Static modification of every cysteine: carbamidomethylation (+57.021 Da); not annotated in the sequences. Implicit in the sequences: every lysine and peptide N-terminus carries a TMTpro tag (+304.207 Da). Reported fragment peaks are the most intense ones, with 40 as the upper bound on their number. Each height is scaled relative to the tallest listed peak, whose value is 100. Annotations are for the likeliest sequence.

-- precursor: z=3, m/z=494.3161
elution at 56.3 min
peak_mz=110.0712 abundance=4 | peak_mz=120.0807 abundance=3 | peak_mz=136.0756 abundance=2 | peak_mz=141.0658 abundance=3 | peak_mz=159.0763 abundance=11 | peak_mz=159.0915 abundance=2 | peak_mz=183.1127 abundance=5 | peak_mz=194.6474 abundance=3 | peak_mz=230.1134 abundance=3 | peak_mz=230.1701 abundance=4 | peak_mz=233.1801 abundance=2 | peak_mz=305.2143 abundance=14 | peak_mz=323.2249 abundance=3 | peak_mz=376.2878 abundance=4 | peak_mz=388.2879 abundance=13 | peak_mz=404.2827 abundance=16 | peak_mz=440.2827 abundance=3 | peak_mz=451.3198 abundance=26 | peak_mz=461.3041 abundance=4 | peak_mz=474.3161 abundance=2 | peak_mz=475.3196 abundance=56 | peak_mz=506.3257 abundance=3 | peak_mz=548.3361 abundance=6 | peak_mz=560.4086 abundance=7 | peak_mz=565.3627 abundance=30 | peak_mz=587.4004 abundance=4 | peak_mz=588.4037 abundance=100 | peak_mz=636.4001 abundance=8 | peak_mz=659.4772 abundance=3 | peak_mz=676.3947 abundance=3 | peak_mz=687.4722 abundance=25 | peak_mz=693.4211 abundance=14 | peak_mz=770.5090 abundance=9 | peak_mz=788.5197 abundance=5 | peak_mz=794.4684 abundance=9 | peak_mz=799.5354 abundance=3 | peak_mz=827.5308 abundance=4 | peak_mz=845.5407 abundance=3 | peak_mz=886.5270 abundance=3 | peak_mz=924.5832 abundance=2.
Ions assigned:
m/z 451.3198: y1
m/z 565.3627: y2
m/z 636.4001: y3
m/z 693.4211: y4
m/z 794.4684: y5
m/z 404.2827: b1
m/z 475.3196: b2
m/z 588.4037: b3
m/z 687.4722: b4
m/z 788.5197: b5
m/z 845.5407: b6
m/z 548.3361: y2-NH3
m/z 676.3947: y4-NH3
m/z 770.5090: b5-H2O
m/z 827.5308: b6-H2O
m/z 376.2878: a1
m/z 560.4086: a3
m/z 659.4772: a4
m/z 141.0658: internal TG-H2O
m/z 159.0763: internal TG
m/z 230.1134: internal TGA
m/z 305.2143: whole tag
Best hit: VALVTGANK 0.99
Modifications: only the fixed ones; Precursor error: -0.4 ppm; Matched intensity: 85%; Bonds covered: 8 of 8; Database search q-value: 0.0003; Measured neutral mass: 1479.926 Da; Residues the ladder does not order: none

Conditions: The origin of the sample is Rattus norvegicus. Experimental condition: material: hippocampus; time: aged (70 weeks old at start); tmt mix: ethanol gavage and water gavage rats; fraction: 18. Proteolysis was carried out with trypsin. The instrument in this experiment was Q Exactive HF.